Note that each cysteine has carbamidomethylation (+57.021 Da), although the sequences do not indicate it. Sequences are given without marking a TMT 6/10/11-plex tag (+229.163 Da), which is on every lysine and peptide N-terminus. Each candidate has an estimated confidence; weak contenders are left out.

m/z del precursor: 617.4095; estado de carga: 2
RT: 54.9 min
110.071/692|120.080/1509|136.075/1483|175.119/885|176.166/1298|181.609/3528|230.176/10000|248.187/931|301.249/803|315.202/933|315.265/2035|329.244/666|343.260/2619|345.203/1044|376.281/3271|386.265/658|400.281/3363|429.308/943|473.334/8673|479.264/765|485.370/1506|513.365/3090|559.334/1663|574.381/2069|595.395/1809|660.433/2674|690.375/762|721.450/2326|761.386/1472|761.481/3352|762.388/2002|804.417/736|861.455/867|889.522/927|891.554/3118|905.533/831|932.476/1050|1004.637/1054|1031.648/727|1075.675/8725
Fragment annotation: 376.28 (y1), 473.33 (y2), 574.38 (y3), 721.45 (y4), 891.55 (y6), 343.26 (b1), 400.28 (b2), 513.37 (b3), 660.43 (b4), 761.48 (b5), 315.27 (a1), 485.37 (a3), 120.08 (imm. F)
Best candidate: LGIFTPK
Confidence: 99%
Could also be: nothing close
Mods: only the fixed ones
Monoisotopic mass: 1232.7898 Da
Explained intensity: 46%
Neutral mass: 1232.804 Da

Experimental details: The sample material stems from Escherichia coli. Sample details: strain: DH5-alpha; material: cell lysate digest; medium: LB broth. Protease used: trypsin. Mass spectrometer: Orbitrap Fusion. Fragmentation method: HCD.